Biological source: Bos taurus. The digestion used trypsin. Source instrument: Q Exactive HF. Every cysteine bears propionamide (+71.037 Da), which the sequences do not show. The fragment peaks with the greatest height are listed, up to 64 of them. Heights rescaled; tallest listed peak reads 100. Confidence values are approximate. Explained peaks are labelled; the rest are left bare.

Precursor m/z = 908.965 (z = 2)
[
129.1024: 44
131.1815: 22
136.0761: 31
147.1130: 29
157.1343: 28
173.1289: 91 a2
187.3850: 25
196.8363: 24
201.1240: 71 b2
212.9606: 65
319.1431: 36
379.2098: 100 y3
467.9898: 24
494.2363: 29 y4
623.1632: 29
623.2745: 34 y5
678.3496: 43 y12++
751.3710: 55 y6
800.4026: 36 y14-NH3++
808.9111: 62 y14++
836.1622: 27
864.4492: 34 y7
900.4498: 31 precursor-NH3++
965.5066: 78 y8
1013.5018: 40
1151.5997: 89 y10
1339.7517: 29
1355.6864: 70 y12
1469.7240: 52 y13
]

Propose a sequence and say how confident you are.
SIFNGFSVTLKEDGFR - very high

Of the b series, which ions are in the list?
b2.